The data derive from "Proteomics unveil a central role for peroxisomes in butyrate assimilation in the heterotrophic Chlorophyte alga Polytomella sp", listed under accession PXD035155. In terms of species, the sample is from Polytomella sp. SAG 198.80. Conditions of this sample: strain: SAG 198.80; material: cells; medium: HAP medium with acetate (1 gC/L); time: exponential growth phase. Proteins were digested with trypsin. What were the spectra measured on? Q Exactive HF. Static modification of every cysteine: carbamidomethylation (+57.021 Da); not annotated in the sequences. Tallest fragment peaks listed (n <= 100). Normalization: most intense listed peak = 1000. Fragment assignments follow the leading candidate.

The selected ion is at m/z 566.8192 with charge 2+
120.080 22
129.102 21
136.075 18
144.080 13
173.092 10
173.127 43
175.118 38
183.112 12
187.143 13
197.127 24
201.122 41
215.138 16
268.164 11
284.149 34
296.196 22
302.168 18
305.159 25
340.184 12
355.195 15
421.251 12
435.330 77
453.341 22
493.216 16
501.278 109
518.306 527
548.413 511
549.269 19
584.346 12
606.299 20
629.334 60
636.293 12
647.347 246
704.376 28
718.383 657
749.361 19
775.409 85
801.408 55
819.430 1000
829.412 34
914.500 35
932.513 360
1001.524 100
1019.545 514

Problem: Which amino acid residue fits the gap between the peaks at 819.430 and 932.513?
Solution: The observed gap, 113.083, agrees with the residue mass of leucine or isoleucine (L/I), 113.084.

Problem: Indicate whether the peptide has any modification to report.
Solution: No, none to report.

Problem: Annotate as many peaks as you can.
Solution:
y1 175.118
y3 421.251
y4 518.306
y5 647.347
y6 718.383
y7 819.430
y8 932.513
y9 1019.545
b2 201.122
y2-NH3 305.159
y4-NH3 501.278
y5-H2O 629.334
y8-H2O 914.500
b2-H2O 183.112
b3-H2O 296.196
a2 173.127
int(TA) 173.092
int(LT-CO) 187.143
int(PV) 197.127
int(LT) 215.138
int(SLT) 302.168
imm. F 120.080

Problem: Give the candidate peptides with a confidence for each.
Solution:
1) LSLTAEPVFR (almost certain)

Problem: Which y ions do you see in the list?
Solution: y1, y3, y4, y5, y6, y7, y8 and y9.

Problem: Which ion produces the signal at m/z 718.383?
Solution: The ion y6 accounts for m/z 718.383: the last 6 residues (AEPVFR), charge 1+.

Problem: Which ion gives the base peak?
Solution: You are looking at y7 at m/z 819.430, which corresponds to the last 7 residues (TAEPVFR), charge 1+.

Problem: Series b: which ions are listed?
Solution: b2.